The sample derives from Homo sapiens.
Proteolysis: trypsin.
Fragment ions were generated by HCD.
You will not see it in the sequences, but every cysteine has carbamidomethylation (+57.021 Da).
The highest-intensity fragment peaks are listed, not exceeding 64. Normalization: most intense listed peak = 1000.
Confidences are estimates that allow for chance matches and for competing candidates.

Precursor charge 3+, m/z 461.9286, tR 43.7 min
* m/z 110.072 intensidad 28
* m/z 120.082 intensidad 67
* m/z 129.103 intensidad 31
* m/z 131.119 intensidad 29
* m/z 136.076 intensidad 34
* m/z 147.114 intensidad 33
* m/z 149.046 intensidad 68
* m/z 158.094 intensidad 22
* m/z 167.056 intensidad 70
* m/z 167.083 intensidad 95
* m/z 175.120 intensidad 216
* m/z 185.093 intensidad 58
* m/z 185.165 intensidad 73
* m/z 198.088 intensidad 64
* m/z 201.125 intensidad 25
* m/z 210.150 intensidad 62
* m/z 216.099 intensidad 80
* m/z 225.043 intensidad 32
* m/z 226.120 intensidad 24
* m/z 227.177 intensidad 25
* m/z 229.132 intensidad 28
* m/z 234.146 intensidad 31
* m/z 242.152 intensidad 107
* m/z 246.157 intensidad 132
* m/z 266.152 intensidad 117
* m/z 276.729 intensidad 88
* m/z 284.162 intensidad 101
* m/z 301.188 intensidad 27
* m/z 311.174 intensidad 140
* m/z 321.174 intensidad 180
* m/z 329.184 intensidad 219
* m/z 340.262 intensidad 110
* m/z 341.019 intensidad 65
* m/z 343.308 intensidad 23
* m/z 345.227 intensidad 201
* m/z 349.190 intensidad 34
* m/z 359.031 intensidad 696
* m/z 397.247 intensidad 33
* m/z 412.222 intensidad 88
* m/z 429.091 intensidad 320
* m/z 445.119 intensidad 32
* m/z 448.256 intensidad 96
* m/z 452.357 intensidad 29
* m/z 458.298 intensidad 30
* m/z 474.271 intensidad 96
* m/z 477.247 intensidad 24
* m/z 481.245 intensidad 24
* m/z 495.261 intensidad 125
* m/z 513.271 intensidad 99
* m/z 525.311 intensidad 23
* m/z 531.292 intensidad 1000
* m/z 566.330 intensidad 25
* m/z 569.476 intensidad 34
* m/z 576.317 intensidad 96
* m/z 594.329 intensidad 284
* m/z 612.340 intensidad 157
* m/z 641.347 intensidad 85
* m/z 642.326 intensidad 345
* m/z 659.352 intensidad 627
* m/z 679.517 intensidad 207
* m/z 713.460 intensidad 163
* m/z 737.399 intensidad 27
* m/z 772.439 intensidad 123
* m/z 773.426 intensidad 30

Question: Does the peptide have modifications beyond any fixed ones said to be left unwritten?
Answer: No, there is none to report.

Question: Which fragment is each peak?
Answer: 158.09 y1-NH3 | 167.08 int. PS-H2O | 175.12 y1 | 185.09 int. PS | 198.09 b2-H2O | 201.13 int. SI | 216.10 b2 | 229.13 y2-NH3 | 242.15 int. LQ | 246.16 y2 | 266.15 y5^2 | 284.16 int. PSV | 301.19 a3 | 311.17 b3-H2O | 321.17 y6-H2O^2 | 329.18 b3 | 345.23 y3 | 397.25 int. IPSV | 474.27 y4 | 495.26 b5-H2O | 513.27 b5 | 525.31 int. PSVLQ | 531.29 y5 | 594.33 b6-H2O | 612.34 b6 | 641.35 y6-H2O | 642.33 y6-NH3 | 659.35 y6 | 772.44 y7

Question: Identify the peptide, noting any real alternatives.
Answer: QSIPSVLQGEVAR, 0.99

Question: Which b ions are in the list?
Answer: b2, b3, b5 and b6.